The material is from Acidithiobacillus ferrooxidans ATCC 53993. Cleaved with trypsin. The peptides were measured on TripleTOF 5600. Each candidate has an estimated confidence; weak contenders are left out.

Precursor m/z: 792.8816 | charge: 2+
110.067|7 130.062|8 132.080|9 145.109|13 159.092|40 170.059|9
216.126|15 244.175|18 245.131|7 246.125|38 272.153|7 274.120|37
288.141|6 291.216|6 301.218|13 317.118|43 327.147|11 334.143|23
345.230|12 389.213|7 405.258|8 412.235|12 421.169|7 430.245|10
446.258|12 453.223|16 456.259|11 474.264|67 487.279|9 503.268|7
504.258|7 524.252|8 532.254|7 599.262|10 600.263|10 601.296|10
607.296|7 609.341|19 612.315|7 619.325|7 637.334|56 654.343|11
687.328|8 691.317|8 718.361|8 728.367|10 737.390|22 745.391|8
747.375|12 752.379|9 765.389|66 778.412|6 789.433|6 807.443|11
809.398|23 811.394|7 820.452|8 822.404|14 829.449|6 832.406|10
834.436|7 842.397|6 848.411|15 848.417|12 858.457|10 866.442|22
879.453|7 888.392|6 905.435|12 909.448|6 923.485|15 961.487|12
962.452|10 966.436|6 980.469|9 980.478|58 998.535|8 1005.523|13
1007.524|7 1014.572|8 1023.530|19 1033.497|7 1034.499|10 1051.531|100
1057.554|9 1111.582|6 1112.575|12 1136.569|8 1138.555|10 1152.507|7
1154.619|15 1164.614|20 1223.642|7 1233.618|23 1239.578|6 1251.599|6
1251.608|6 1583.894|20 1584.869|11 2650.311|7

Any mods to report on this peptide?
The answer is yes: an iTRAQ 4-plex tag on the N-terminus.

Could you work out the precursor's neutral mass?
The value is 1583.749 Da, the product of (m/z − 1.00728) and 2.

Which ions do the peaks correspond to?
y2 = 334.143, y3 = 421.169, b1 = 244.175, b2 = 345.230, b3 = 474.264, b4 = 637.334, b5 = 765.389, b6 = 866.442, b8 = 980.478, b9 = 1051.531, b10 = 1164.614, b3-H2O = 456.259, b4-H2O = 619.325, b5-H2O = 747.375, b6-H2O = 848.417, b7-H2O = 905.435, b8-H2O = 962.452, b9-H2O = 1033.497, b9-NH3 = 1034.499, b11-H2O = 1233.618, a4 = 609.341, a9 = 1023.530, int. SW-CO = 246.125, int. SW = 274.120, immonium W = 159.092, whole tag = 145.109

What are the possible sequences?
(itraq4)-VTEYQTGGALSWE, confident

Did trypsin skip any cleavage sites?
No missed cleavages.

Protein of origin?
Ribonucleoside-diphosphate reductase subunit beta (A4H96_08760, A0A179BHW8), residues 362 to 374; number of other genes with the same peptide: 1.

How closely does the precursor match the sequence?
The calculated m/z is 792.8867, so the error is -6.5 ppm.